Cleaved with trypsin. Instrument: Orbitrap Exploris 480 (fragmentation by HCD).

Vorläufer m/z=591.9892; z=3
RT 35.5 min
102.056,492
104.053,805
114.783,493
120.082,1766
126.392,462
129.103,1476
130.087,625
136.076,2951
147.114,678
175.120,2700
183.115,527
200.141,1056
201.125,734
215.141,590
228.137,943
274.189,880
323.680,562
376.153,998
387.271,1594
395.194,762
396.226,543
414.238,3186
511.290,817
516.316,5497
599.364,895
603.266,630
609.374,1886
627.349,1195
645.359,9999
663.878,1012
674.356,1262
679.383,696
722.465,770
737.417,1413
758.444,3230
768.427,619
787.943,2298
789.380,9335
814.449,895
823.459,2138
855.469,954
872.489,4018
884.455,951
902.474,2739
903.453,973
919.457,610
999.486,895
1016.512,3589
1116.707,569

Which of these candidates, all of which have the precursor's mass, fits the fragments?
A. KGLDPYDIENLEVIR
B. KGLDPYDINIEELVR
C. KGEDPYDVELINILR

Option B, KGLDPYDINIEELVR. Matched b and y ions stand at 10 for A, 14 for B and 1 for C.

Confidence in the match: 99%
Peak labels:
m/z 102.056: E immonium
m/z 136.076: Y immonium
m/z 175.120: y1+
m/z 200.141: int IN-CO
m/z 228.137: int IN
m/z 274.189: y2+
m/z 376.153: int DPY
m/z 387.271: y3+
m/z 395.194: b7++
m/z 396.226: b4-H2O+
m/z 414.238: b4+
m/z 511.290: b5+
m/z 516.316: y4+
m/z 627.349: y5-H2O+
m/z 645.359: y5+
m/z 674.356: b6+
m/z 758.444: y6+
m/z 789.380: b7+
m/z 855.469: y7-NH3+
m/z 872.489: y7+
m/z 884.455: b8-H2O+
m/z 902.474: b8+
m/z 999.486: b9-NH3+
m/z 1016.512: b9+